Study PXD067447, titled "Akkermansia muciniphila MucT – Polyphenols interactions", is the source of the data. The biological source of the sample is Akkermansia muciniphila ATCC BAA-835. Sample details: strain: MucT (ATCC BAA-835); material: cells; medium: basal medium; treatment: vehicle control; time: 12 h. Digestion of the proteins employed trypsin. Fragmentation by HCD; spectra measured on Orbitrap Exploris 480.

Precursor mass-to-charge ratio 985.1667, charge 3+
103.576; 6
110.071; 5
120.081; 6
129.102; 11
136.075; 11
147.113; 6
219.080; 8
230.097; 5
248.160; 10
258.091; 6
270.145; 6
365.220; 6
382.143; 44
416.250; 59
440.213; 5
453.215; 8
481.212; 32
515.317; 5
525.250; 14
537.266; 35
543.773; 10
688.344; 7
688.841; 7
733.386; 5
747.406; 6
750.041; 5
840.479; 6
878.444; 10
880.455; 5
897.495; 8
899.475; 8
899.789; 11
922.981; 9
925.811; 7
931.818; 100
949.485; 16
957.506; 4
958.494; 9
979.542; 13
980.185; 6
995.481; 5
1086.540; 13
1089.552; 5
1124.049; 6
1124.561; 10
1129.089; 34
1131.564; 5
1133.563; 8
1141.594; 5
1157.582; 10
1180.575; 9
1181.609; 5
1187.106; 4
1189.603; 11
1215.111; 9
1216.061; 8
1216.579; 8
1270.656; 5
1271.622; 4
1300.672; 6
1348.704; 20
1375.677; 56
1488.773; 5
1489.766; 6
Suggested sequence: GCPPGLGDPVFDKLDATLAHAMMSIPATK, probability 0.90
PTMs: none
Molecular formula: C130H209N33O39S3
Calculated mass: 2952.4548 Da
Mass error: +8.0 ppm
Explained intensity: 52%
From protein: Chorismate synthase (aroC, B2UNJ5)
Position in protein: 217-245
Neutral mass: 2952.478 Da
Stretches of unproven order: G1-C2, P4-L6, G7-D8, P9-F11, D12-T17, M23-I25, P26-A27
Interpreted peaks: imm(H) at 110.071, imm(F) at 120.081, y1-H2O at 129.102, y1 at 147.113, a3 at 230.097, y2 at 248.160, b3 at 258.091, int. PAT at 270.145, int. PPGL at 365.220, y4 at 416.250, int. PGLGD at 440.213, b6 at 525.250, int. PPGLGD at 537.266, y10 2+ at 543.773, y7 at 747.406, y8 at 878.444, y27 3+ at 931.818, y9 at 949.485, y18 2+ at 957.506, y10 at 1086.540, y21 2+ at 1129.089, y11 at 1157.582, y23 2+ at 1215.111, y12 at 1270.656, y26 2+ at 1348.704